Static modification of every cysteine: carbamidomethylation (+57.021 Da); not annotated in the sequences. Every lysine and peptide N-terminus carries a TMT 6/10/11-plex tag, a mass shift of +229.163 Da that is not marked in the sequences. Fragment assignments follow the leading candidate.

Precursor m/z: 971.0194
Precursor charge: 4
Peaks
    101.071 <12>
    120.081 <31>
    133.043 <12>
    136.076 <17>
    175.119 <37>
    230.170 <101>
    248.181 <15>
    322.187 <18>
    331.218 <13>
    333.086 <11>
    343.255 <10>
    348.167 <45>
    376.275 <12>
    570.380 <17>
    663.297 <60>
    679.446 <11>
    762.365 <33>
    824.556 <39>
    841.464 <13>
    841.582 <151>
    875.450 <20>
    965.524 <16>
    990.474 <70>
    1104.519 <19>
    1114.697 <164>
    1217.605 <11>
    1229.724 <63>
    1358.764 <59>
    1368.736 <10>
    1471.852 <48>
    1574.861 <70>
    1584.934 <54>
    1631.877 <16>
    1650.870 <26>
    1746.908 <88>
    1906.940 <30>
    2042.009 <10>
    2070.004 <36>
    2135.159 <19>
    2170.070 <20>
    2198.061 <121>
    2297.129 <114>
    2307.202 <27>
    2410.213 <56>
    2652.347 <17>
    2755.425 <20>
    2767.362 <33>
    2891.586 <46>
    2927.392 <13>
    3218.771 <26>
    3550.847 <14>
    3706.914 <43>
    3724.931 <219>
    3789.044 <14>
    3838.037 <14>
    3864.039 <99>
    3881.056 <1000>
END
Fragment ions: 175.119 y1, 841.582 y5, 1114.697 y7, 1229.724 y8, 1358.764 y9, 1471.852 y10, 1584.934 y11, 2135.159 y15, 2307.202 y17, 2891.586 y20, 3218.771 y23, 3550.847 y26, 331.218 b1, 663.297 b4, 762.365 b5, 875.450 b6, 990.474 b7, 1104.519 b8, 1217.605 b9, 1574.861 b10, 1631.877 b11, 1746.908 b12, 1906.940 b13, 2070.004 b14, 2198.061 b15, 2297.129 b16, 2410.213 b17, 2652.347 b19, 2767.362 b20, 2927.392 b21, 3706.914 b26, 824.556 y5-NH3, 2042.009 a14, 2170.070 a15, 3881.056 p, 333.086 int. CGD, 101.071 immonium Q, 133.043 immonium C(cam), 136.076 immonium Y, 230.170 whole tag
Peptide: TCGDVLDNLKGDCYQVLIEDCIPVLKR
Assignment confidence: confident
Modifications: only the fixed ones
Molecular formula: C160[13C]12H285N40[15N]3O51S3
Monoisotopic mass: 3880.0505 Da
Intensity explained: 83%
Observed mass: 3880.048 Da
Order not shown by the fragments: C2-D4, P23-K26

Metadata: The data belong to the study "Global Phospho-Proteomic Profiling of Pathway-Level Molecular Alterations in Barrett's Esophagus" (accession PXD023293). Sampled organism(s): Homo sapiens. Proteolytic enzyme: trypsin. Instrument of acquisition: Q Exactive HF-X. The peak lists were processed by MaxQuant, which moves fragments of known charge to their 1+ m/z.